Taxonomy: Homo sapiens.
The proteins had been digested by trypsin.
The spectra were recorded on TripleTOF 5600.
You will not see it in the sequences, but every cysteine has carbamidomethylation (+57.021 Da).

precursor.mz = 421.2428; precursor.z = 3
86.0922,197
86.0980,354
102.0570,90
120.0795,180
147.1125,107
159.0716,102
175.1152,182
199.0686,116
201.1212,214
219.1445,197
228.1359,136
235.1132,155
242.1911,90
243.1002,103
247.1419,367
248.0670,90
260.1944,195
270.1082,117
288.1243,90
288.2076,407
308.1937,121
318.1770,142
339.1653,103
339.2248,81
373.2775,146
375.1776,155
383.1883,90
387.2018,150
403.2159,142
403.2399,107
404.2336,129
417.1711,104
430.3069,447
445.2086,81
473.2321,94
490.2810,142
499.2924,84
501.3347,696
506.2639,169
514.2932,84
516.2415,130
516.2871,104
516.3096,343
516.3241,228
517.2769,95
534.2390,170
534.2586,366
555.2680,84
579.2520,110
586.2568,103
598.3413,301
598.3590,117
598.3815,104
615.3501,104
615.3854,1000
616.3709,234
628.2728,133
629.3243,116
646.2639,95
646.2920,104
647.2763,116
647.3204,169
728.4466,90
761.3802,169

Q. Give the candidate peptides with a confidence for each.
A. VFASELNAGIIK
Match confidence: 0.99

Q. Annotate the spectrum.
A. imm(L/I) at 86.10, imm(F) at 120.08, y1 at 147.11, b2 at 247.14, y2 at 260.19, y6^2+ at 308.19, b3 at 318.18, y3 at 373.28, b4-H2O at 387.20, y4 at 430.31, y10-H2O^2+ at 499.29, y5 at 501.33, b5-H2O at 516.24, b5 at 534.26, y6-NH3 at 598.36, y6 at 615.39, b6-H2O at 629.32, b7 at 761.38

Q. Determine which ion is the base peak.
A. The peak at m/z 615.3854 comes from y6, that is, the last 6 residues (NAGIIK), charge 1+.